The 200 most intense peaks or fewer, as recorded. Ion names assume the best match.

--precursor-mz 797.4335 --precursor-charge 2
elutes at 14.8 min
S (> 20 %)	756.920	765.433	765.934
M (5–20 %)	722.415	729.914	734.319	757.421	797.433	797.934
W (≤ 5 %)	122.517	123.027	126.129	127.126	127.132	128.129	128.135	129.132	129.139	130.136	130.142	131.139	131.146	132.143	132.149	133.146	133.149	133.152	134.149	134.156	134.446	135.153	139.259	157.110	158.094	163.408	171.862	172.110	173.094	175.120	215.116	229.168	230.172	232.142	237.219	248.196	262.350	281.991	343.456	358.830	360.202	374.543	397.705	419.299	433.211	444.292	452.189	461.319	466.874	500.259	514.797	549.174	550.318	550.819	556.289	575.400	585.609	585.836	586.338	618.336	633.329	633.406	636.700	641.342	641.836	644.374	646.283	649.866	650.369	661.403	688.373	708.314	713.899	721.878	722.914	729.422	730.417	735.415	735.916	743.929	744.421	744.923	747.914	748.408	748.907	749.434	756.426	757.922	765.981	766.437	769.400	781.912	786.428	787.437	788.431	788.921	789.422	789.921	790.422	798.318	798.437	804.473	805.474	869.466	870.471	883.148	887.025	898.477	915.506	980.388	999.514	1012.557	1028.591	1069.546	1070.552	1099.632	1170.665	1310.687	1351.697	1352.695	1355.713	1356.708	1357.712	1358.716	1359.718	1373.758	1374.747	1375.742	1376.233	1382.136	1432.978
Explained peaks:
- 126.129: tag reporter
- 127.126: tag reporter
- 127.132: tag reporter
- 128.129: tag reporter
- 128.135: tag reporter
- 129.132: tag reporter
- 129.139: tag reporter
- 130.136: tag reporter
- 130.142: tag reporter
- 131.139: tag reporter
- 131.146: tag reporter
- 132.143: tag reporter
- 132.149: tag reporter
- 133.146: tag reporter
- 133.149: tag reporter
- 133.152: tag reporter
- 134.149: tag reporter
- 134.156: tag reporter
- 135.153: tag reporter
- 157.110: y1-H2O
- 158.094: y1-NH3
- 175.120: y1
- 215.116: y2-NH3
- 232.142: y2
- 360.202: y3
- 461.319: b1
- 633.406: a3
- 644.374: b3-NH3
- 661.403: b3
- 765.433: parent-CH4SO^2
- 765.934: parent-CH4SO^2 M+1
- 766.437: parent-CH4SO^2 M+2
- 769.400: y8-NH3
- 786.428: y8
- 787.437: y8 M+1
- 788.431: parent-H2O^2
- 788.921: parent-NH3^2
- 789.422: parent-NH3^2 M+1
- 797.433: parent^2
- 797.934: parent^2 M+1
- 798.437: parent^2 M+2
- 869.466: y9-CH4SO
- 870.471: y9-CH4SO M+1
- 915.506: b6-CH4SO
- 1028.591: b7-CH4SO
- 1069.546: y11-CH4SO
- 1070.552: y11-CH4SO M+1
- 1099.632: b8-CH4SO
- 1170.665: b9-CH4SO
What it could be:
1. (+304.21)-RAEM(+15.99)NGLAAQGR: fairly high
Modified residues: a TMTpro tag on the N-terminus and oxidation on M4
Theoretical neutral mass: 1592.8378 Da
Share of listed intensity explained: 64%
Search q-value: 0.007
Species: Mus musculus
Observed mass: 1592.852 Da
Order not shown by the fragments: A2-E3, N5-A9

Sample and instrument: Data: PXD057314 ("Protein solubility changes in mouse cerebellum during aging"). Sample source (organism): Mus musculus. The sample: run type: fraction series; material: cerebellum; fraction: 42. Peptides were generated by digestion with trypsin. The measurements used Orbitrap Exploris 480 as the mass spectrometer and HCD for fragmentation.